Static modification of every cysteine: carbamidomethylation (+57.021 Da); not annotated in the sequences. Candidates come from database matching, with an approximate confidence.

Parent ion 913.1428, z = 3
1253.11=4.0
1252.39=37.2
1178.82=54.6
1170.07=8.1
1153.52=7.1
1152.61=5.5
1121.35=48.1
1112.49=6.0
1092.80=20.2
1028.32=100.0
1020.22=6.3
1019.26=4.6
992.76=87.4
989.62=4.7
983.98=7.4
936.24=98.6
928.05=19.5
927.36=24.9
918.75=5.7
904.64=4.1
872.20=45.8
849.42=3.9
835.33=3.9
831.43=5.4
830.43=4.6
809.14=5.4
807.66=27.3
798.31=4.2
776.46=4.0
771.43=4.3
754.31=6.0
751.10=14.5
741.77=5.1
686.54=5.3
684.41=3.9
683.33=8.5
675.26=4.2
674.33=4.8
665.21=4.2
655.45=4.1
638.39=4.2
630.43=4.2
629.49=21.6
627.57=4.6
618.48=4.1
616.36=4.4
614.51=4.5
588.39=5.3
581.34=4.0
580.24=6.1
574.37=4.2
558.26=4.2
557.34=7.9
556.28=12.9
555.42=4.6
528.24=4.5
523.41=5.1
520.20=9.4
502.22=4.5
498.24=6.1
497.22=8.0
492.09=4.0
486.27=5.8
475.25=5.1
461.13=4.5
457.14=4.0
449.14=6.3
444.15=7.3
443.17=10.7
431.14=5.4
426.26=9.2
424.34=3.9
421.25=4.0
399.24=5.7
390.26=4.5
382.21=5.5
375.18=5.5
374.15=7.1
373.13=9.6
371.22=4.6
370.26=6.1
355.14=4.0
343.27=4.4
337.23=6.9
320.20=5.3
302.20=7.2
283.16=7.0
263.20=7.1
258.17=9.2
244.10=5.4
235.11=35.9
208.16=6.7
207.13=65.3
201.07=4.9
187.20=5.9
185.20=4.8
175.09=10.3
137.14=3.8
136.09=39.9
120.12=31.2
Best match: AYFDGEAIQELQDVLITATNTLRR
Reliability: 99%
PTMs: none
Molecular formula: C120H193N33O40
Calculated monoisotopic mass: 2736.4083 Da
Matched intensity: 66%
Bonds covered: 13 of 23
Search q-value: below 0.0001
Source protein: Uncharacterized protein (SPN3US_0249, G5DEZ2)
Residues: 102-125
Organism: Salmonella phage
Observed mass: 2736.407 Da
Stretches of unproven order: A1-Y2, Q12-D13, V14-T17, A18-R23
Labelled peaks: immonium F (120.12), immonium Y (136.09), y1+ (175.09), a2+ (207.13), b2+ (235.11), b3+ (382.21), y3-H2O+ (426.26), b4+ (497.22), y11++ (629.49), b6-H2O+ (665.21), b6+ or b12++ (683.33), y13++ (751.10), b7+ (754.31), y14++ (807.66), y7+ (831.43), b8-H2O+ (849.42), y15++ (872.20), y16-H2O++ or y16-NH3++ (927.36), y16++ (936.24), y17++ (992.76), y18++ (1028.32), y19++ (1092.80), y20++ (1121.35), y21-NH3++ or y21-H2O++ (1170.07), y21++ (1178.82), y22++ (1252.39)

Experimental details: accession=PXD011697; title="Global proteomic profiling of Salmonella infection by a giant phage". The sample derives from Salmonella phage SPN3US. Experimental condition: material: cells; medium: M9CA medium with glucose. The proteins underwent trypsin digestion. The mass spectrometer used for acquisition was Orbitrap Fusion Lumos. Fragment m/z values are accurate only to about 0.5.